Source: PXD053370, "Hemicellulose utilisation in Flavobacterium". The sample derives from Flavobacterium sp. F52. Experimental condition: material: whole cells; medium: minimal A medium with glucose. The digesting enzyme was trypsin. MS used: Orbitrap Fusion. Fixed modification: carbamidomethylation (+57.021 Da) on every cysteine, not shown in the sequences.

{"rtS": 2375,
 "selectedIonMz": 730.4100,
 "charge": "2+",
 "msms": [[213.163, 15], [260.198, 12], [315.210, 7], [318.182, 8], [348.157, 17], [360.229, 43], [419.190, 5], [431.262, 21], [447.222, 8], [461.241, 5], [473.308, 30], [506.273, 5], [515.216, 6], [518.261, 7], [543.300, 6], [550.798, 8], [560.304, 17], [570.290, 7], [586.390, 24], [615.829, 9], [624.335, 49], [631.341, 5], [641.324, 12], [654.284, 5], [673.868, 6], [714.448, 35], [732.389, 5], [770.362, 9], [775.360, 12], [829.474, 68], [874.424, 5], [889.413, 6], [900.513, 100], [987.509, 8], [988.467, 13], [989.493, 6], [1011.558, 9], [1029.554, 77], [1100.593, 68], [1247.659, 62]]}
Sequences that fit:
1. IVFAEADQLNVLK [99%]
PTMs: none
Elemental formula: C67H110N16O20
Calculated mass: 1458.8082 Da
Bonds covered: 10 of 12
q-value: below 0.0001
Precursor neutral mass: 1458.805 Da
Residues the ladder does not order: N10-V11, L12-K13
Explained peaks: 260.20: y2, 473.31: y4, 586.39: y5, 714.45: y6, 829.47: y7, 900.51: y8, 1029.55: y9, 1100.59: y10, 550.80: y10^2, 1247.66: y11, 624.34: y11^2, 673.87: y12^2, 213.16: b2, 360.23: b3, 431.26: b4, 560.30: b5, 631.34: b6, 874.42: b8, 987.51: b9, 1011.56: y9-H2O, 506.27: y9-H2O^2, 615.83: y11-NH3^2, 318.18: VFA internal, 348.16: FAE internal, 419.19: FAEA internal, 447.22: VFAE internal